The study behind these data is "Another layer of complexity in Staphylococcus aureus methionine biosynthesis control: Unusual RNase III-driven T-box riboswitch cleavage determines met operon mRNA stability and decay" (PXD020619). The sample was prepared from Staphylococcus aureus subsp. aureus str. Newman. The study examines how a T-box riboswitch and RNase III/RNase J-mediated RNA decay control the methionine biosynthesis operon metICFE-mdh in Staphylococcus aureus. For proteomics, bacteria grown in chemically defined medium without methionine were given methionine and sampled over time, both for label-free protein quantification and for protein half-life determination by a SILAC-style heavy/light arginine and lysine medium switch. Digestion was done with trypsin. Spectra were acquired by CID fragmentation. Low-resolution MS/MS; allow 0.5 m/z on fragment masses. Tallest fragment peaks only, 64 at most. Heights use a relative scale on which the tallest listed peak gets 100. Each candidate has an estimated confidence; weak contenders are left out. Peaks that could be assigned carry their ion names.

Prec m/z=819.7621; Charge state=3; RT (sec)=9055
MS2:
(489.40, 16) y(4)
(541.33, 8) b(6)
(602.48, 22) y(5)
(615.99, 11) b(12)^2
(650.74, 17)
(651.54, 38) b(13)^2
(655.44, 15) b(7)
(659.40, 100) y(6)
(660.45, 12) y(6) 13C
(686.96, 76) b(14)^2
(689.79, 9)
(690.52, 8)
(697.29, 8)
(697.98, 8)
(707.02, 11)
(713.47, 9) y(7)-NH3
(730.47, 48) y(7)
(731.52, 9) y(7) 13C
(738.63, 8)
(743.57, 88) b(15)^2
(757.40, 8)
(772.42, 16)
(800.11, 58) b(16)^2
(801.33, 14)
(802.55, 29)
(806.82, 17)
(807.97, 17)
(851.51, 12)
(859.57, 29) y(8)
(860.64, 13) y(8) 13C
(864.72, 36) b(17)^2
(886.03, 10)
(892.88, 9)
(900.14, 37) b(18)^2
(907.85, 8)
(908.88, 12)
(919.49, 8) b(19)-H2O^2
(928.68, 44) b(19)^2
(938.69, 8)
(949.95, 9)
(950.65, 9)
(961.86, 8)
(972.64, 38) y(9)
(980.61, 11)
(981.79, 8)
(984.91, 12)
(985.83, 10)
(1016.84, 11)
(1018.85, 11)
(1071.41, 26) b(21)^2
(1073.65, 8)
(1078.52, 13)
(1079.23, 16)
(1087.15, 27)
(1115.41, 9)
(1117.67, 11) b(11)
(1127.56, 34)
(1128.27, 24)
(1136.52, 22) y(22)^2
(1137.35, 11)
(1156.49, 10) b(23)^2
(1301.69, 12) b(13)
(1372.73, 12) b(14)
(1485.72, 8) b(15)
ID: SVDPAANPYMALAAILEAGLD[+57.0215]GIK
Reliability: toss-up
Next best: SVDPAANPYMALAAILEAGLDGIK[+57.0215] (long shot)